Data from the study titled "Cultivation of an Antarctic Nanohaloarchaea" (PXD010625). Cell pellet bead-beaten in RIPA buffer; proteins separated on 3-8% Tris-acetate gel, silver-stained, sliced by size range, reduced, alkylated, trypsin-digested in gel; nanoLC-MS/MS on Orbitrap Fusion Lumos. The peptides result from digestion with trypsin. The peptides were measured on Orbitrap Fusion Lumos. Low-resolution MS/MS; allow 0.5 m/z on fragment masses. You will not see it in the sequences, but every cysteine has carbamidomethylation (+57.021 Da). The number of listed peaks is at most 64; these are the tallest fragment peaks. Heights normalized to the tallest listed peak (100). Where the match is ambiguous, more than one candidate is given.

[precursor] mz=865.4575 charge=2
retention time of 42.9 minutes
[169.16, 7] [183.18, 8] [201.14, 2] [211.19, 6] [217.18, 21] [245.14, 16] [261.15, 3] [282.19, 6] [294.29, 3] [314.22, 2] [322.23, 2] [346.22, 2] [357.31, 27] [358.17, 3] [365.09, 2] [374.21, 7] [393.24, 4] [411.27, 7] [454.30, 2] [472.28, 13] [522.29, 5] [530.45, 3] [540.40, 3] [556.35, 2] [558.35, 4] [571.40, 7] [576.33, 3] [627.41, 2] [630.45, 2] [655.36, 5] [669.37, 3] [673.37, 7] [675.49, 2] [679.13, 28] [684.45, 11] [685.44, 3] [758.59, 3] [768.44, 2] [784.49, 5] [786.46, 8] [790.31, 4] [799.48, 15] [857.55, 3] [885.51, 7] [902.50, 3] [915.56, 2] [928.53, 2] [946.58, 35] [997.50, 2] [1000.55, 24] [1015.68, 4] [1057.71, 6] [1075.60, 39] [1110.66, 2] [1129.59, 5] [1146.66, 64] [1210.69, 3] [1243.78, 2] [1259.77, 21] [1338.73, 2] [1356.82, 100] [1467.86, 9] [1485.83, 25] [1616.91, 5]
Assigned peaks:
357.31  y(3)
472.28  y(4)
571.40  y(5)
684.45  y(6)
799.48  y(7)
946.58  y(8)
1075.60  y(9)
1146.66  y(10)
1259.77  y(11)
630.45  y(11)^2
1356.82  y(12)
679.13  y(12)^2
1485.83  y(13)
1616.91  y(14)
245.14  b(2)
374.21  b(3)
655.36  b(6)
784.49  b(7)
454.30  y(4)-H2O
928.53  y(8)-H2O
1057.71  y(9)-H2O
1129.59  y(10)-NH3
1338.73  y(12)-H2O
1467.86  y(13)-H2O
217.18  a(2)
346.22  a(3)
556.35  a(5)
627.41  a(6)
358.17  y(3)+i
685.44  y(6)+i
Sequences that fit:
1. IMEPLAEFDLVDPLK (0.99)
Chemical formula: C80H128N16O24S
Monoisotopic mass: 1728.9008 Da
Precursor error: -0.2 ppm
Share of listed intensity explained: 76%
Bonds covered: 12 of 14
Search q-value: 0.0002
Measured neutral mass: 1728.900 Da
Stretches of unproven order: P13-K15